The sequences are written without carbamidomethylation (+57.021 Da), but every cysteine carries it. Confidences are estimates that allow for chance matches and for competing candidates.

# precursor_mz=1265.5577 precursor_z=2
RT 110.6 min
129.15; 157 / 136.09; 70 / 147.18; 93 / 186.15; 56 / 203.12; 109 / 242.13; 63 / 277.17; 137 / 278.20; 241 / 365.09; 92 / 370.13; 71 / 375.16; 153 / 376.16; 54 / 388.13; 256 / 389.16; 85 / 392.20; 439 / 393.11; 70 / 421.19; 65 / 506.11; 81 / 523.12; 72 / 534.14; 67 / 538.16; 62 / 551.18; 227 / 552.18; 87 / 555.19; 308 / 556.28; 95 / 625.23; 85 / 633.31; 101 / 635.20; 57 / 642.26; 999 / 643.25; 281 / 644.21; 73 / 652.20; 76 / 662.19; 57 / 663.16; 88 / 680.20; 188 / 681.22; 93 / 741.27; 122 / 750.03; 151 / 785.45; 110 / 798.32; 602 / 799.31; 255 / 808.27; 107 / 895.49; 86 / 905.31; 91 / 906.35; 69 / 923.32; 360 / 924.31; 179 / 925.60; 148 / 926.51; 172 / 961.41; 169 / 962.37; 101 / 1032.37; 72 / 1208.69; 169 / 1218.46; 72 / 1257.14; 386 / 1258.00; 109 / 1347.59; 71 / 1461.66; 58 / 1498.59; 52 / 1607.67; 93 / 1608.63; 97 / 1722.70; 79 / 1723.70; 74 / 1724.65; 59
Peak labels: 147.18 = y1, 278.20 = y2, 392.20 = y3, 555.19 = y4, 642.26 = y5, 741.27 = y6, 798.32 = y7, 961.41 = y8, 1032.37 = y9, 1218.46 = y11, 1347.59 = y12, 1607.67 = y14, 1722.70 = y15, 203.12 = b2, 388.13 = b4, 551.18 = b5, 680.20 = b6, 808.27 = b7, 923.32 = b8, 1498.59 = b13, 750.03 = b13 2+, 785.45 = b14 2+, 129.15 = y1-H2O, 375.16 = y3-NH3, 538.16 = y4-NH3, 625.23 = y5-NH3, 242.13 = b3-H2O, 370.13 = b4-H2O, 534.14 = b5-NH3, 662.19 = b6-H2O, 663.16 = b6-NH3, 905.31 = b8-H2O, 523.12 = a5, 652.20 = a6, 895.49 = b16 2+ or a8, 136.09 = imm(Y), 376.16 = y3-NH3 13C, 389.16 = b4 13C, 393.11 = y3 13C, 552.18 = b5 13C, 556.28 = y4 13C, 643.25 = y5 13C, 681.22 = b6 13C, 799.31 = y7 13C, 924.31 = b8 13C, 962.37 = y8 13C, 1608.63 = y14 13C, 1723.70 = y15 13C
Top candidate: DSGQYEKDFLEADAYGVSYNMK, 0.99
Modified residues: none | Chemical formula: C111H160N26O40S | Calculated mass: 2529.1006 Da | Precursor mass error: +0.1 ppm | Explained intensity: 81% | Backbone bonds with an ion: 17 of 21 | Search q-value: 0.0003 | Precursor neutral mass: 2529.101 Da | Order not fixed by the main ion series: D1-S2, G3-Q4, F9-L10, A12-D13

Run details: The protease here was trypsin. MS/MS fragmentation: HCD. Expect fragment mass errors of up to 0.5 m/z.